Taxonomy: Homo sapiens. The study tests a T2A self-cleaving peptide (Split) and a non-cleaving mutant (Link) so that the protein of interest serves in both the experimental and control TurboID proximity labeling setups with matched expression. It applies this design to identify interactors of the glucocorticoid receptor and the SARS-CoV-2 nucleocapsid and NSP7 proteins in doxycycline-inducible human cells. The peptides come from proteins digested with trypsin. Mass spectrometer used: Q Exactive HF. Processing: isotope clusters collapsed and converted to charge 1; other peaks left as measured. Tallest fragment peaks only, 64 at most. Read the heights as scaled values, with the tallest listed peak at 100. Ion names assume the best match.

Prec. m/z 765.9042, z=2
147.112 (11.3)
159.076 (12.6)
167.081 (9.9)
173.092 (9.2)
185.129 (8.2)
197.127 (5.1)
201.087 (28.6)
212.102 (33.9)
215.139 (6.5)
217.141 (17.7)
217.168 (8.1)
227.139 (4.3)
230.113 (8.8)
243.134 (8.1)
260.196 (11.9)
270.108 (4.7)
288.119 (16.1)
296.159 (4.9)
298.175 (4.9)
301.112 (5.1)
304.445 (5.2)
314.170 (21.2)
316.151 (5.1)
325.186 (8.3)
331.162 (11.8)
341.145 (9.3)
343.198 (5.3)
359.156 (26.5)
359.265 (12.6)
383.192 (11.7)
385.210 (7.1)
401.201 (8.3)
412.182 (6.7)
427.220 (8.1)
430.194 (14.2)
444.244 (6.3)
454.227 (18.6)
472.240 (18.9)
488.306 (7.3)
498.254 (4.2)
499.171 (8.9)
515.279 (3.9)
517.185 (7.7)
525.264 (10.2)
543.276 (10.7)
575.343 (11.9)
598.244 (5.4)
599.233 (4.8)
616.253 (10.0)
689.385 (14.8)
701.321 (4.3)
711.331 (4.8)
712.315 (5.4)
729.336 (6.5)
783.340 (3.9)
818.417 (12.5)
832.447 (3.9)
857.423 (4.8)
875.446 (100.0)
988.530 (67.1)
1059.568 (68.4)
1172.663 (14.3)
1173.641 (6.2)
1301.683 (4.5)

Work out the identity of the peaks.
y_1	147.112
y_2	260.196
y_3	359.265
y_4	488.306
y_5	575.343
y_6	689.385
y_7	818.417
y_8	875.446
y_9	988.530
y_10	1059.568
y_12	1301.683
b_2	159.076
b_3	230.113
b_4	359.156
b_5	472.240
b_6	543.276
y_7-NH3++	401.201
b_3-H2O	212.102
b_4-H2O	341.145
b_5-H2O	454.227
b_6-H2O	525.264
a_4	331.162
a_5	444.244
a_6	515.279
int(AE-CO)	173.092
int(LA)	185.129
int(AE)	201.087
int(EL-CO)	215.139
int(EL)	243.134
int(SAE-H2O)	270.108
int(SAE)	288.119
int(AEL-H2O)	296.159
int(GEN)	301.112
int(AEL)	314.170
int(SEV)	316.151
int(AELA)	385.210
int(NSEV)	430.194

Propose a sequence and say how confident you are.
ASAELALGENSEVLK, high, 99%

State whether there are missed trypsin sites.
Zero missed sites.